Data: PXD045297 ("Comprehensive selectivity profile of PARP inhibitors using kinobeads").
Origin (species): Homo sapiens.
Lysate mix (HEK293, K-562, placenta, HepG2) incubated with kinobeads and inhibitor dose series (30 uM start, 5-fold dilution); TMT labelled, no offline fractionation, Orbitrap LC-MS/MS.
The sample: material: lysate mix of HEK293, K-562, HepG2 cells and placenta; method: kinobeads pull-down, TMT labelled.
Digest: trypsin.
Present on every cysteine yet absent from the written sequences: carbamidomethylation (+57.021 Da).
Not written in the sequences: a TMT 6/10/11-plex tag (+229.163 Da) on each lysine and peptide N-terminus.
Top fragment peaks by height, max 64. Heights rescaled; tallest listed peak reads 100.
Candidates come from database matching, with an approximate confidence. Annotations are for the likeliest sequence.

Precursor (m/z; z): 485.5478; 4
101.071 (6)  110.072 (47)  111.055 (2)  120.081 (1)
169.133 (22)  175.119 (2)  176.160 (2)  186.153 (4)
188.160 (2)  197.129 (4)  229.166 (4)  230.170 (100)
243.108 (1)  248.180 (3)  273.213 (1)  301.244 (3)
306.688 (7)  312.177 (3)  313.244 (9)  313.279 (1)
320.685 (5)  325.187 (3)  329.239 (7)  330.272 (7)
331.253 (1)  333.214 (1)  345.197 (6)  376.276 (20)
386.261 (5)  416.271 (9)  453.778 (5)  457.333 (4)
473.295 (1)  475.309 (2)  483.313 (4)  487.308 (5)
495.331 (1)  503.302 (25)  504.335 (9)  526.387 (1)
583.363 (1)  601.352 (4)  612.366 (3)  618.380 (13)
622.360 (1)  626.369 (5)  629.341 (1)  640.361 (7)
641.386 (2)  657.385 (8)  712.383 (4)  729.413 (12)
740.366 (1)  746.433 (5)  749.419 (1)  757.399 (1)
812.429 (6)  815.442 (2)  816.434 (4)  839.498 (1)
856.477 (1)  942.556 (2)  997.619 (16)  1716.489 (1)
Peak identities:
101.071	immonium Q
110.072	immonium H
169.133	internal PV-CO
197.129	internal PV
230.170	intact tag
243.108	internal QN
301.244	a1
320.685	b4^2+
325.187	internal PVQ
329.239	b1
333.214	b5^3+
376.276	y1
416.271	b2
475.309	a3
487.308	y2-NH3
503.302	b3
504.335	y2
601.352	y3-NH3
612.366	a4
618.380	y3
640.361	b4
729.413	y4-NH3
746.433	y4
942.556	y6
997.619	b5
Hits: {"VSSHKPVQNQK": "99%"}
PTMs: only the fixed ones | Formula: C77[13C]12H150N21[15N]3O23 | Monoisotopic mass: 1938.1619 Da | Error: +0.1 ppm | Explained intensity: 73% | Bond coverage: 9 of 10 | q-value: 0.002 | From protein: Aurora kinase A (AURKA, O14965) | Species: Homo sapiens | Observed mass: 1938.162 Da